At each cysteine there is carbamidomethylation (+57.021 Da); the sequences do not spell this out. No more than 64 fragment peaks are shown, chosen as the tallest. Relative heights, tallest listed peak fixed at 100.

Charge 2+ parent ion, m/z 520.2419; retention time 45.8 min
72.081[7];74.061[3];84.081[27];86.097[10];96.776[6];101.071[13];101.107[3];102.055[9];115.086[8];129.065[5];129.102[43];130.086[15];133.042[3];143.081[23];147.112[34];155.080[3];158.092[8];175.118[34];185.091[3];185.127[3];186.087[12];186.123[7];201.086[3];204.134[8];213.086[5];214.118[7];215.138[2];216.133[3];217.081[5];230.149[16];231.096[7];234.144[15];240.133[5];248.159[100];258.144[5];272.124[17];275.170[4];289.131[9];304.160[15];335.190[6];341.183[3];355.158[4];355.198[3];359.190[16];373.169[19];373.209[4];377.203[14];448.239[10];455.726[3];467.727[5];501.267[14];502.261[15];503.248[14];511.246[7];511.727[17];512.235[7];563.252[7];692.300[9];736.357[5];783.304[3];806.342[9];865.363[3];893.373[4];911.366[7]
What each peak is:
84.081 → imm K-17
101.107 → imm K
102.055 → imm E
129.102 → y_1-18
130.086 → y_1-17
147.112 → y_1
216.133 → y_2-18
234.144 → y_2
511.727 → parent-17^2
563.252 → b_4
692.300 → b_5
806.342 → b_6
865.363 → y_7-18
893.373 → b_7
Possible sequences:
1) RNYEENSK (0.99)
Formula: C42H66N14O17; Precursor error: -3.6 ppm; Bond coverage: 4 of 7; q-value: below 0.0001; Order not shown by the fragments: R1-E4

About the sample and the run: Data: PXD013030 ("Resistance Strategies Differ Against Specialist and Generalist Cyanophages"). Sample details: organism: Synechococcus; treatment: cyanophage infection. Proteolysis: trypsin. Acquisition: HCD on Q Exactive.